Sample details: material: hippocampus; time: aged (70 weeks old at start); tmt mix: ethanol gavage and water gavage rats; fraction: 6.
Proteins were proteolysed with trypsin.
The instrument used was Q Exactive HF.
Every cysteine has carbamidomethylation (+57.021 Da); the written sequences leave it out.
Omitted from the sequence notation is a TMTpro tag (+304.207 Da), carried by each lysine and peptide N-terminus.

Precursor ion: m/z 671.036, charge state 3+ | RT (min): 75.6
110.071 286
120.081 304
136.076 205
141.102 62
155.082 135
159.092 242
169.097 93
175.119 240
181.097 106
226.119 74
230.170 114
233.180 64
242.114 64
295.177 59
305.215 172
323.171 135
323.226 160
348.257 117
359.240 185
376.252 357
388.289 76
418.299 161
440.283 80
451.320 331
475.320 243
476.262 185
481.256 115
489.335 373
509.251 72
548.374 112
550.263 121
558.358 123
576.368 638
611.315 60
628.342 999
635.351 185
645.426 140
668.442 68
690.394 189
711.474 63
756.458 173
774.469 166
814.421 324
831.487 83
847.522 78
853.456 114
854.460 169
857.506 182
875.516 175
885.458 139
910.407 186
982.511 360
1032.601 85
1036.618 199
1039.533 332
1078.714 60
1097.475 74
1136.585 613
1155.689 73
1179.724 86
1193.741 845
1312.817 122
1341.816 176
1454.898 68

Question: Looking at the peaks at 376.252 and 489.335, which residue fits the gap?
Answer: That is a gap of 113.083, so it matches leucine or isoleucine (L/I) (residue mass 113.084).

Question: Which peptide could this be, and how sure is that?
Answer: AISPTTPGPAWPGDALR
Match probability: 99%

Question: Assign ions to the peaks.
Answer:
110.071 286 none
120.081 304 none
136.076 205 none
141.102 62 int(PA-CO)
155.082 135 int(PG)
159.092 242 imm(W)
169.097 93 int(PA)
175.119 240 y1
181.097 106 none
226.119 74 int(GPA)
230.170 114 none
233.180 64 none
242.114 64 none
295.177 59 none
305.215 172 tag ion
323.171 135 int(PGPA)
323.226 160 none
348.257 117 a1
359.240 185 y3
376.252 357 b1
388.289 76 none
418.299 161 none
440.283 80 none
451.320 331 none
475.320 243 none
476.262 185 none
481.256 115 none
489.335 373 b2
509.251 72 int(PGPAW)
548.374 112 a3
550.263 121 none
558.358 123 b3-H2O
576.368 638 b3
611.315 60 y6-NH3
628.342 999 y6
635.351 185 none
645.426 140 none
668.442 68 none
690.394 189 none
711.474 63 none
756.458 173 b5-H2O
774.469 166 b5
814.421 324 y7
831.487 83 none
847.522 78 a6
853.456 114 none
854.460 169 none
857.506 182 b6-H2O
875.516 175 b6
885.458 139 y8
910.407 186 none
982.511 360 y9
1032.601 85 none
1036.618 199 none
1039.533 332 y10
1078.714 60 none
1097.475 74 none
1136.585 613 y11
1155.689 73 none
1179.724 86 none
1193.741 845 none
1312.817 122 none
1341.816 176 none
1454.898 68 none

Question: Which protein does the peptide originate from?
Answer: Neurochondrin (Ncdn, O35095), residues 446 to 462.